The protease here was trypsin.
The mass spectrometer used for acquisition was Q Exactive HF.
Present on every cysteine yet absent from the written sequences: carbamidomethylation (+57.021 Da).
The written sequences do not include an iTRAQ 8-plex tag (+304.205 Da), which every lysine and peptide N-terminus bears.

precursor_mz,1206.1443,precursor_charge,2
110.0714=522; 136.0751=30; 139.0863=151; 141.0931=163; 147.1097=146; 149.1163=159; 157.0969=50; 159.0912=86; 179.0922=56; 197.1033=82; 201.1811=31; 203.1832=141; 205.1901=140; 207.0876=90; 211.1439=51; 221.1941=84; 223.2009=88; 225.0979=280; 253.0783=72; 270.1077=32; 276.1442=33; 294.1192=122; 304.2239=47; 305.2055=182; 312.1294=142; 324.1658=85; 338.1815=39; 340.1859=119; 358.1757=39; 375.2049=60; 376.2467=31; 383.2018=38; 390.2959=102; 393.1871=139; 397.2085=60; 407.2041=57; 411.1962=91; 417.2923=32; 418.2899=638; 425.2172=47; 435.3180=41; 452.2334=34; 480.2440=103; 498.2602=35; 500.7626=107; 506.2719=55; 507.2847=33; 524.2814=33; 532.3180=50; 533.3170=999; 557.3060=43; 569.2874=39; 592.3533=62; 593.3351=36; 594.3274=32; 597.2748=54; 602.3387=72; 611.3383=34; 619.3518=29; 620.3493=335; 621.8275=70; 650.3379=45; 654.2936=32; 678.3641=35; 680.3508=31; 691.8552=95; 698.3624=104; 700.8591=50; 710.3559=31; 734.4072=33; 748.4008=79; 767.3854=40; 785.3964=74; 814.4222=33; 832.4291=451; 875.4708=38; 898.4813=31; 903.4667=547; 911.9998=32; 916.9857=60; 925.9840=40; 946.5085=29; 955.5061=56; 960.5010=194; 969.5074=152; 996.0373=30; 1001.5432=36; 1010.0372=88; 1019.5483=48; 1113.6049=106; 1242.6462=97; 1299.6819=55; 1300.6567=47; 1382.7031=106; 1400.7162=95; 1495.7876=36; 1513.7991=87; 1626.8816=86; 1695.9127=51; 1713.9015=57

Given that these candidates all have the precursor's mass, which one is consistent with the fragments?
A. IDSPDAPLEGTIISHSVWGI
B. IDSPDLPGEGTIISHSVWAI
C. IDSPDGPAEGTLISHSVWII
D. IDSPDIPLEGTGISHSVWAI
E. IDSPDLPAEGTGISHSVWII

A

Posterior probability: 99%
Fragment ions: 110.0714 -> immonium H, 159.0912 -> immonium W, 197.1033 -> internal SH-CO, 207.0876 -> internal SH-H2O, 211.1439 -> internal PL, 225.0979 -> internal SH, 294.1192 -> internal SHS-H2O, 312.1294 -> internal SHS, 324.1658 -> internal HSV, 338.1815 -> internal ISH, 340.1859 -> internal PLE, 375.2049 -> y3, 390.2959 -> a1, 397.2085 -> internal DAPL, 411.1962 -> internal SHSV, 418.2899 -> b1, 533.3170 -> b2, 592.3533 -> a3, 602.3387 -> b3-H2O, 611.3383 -> internal PLEGTI, 620.3493 -> b3, 680.3508 -> y6-H2O, 698.3624 -> y6, 767.3854 -> y7-H2O, 785.3964 -> y7, 814.4222 -> b5-H2O, 832.4291 -> b5, 875.4708 -> a6, 898.4813 -> y8, 903.4667 -> b6, 916.9857 -> b15-H2O^2, 925.9840 -> b15^2, 960.5010 -> b16-H2O^2, 969.5074 -> b16^2, 1010.0372 -> b17-H2O^2, 1113.6049 -> b8, 1242.6462 -> b9, 1299.6819 -> b10, 1382.7031 -> b11-H2O, 1400.7162 -> b11, 1495.7876 -> b12-H2O, 1513.7991 -> b12, 1626.8816 -> b13, 1695.9127 -> b14-H2O, 1713.9015 -> b14